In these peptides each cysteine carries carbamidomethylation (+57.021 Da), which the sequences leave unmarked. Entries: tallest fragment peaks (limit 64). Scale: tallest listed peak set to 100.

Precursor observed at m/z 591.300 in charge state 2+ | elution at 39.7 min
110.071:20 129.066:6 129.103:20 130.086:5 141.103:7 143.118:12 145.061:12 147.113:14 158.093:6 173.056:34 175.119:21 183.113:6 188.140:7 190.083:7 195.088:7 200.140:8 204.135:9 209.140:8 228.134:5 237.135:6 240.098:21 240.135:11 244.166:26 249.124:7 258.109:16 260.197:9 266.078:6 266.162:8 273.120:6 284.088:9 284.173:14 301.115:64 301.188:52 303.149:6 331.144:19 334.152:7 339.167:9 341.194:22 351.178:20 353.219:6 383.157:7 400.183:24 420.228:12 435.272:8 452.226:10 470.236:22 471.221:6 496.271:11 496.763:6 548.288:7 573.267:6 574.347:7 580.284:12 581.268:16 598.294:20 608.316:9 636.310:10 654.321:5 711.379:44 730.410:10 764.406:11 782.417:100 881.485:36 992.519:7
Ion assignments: 110.071 imm(H), 129.103 y1-18, 130.086 y1-17, 145.061 a1, 147.113 y1, 173.056 b1, 195.088 int(GH), 200.140 int(QV-28), 228.134 int(QV), 240.098 int(QE-18), 258.109 int(QE), 266.162 y2-18, 273.120 a2, 284.088 b2-17, 284.173 y2, 301.115 b2, 341.194 y3, 383.157 b3-17, 400.183 b3, 452.226 y4-18, 470.236 y4, 471.221 b4, 496.271 y9-18^2+, 496.763 y9-17^2+, 580.284 y5-18, 581.268 y5-17, 598.294 y5, 711.379 y6, 764.406 y7-18, 782.417 y7, 881.485 y8, 992.519 y9-17
Proposed sequence: (carb)-EQVALQEGHK, high
Modified residues: carbamylation on the N-terminus | Molecular formula: C49H80N16O18 | Backbone bonds with an ion: 9 of 9 | Protein match: Large neutral amino acids transporter small subunit 4 (SLC43A2, Q8N370) | Neutral mass: 1180.585 Da | Residues the ladder does not order: none

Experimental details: Source organism: Homo sapiens. The sample: clinical group: histologically normal; time: fetal; material: placenta; extract: basic reversed-phase peptide fractionation; method: basic reversed-phase fractionation, LTQ Orbitrap Elite; fraction: 14. The protein sample was treated with trypsin for digestion. Fragmentation mode: HCD.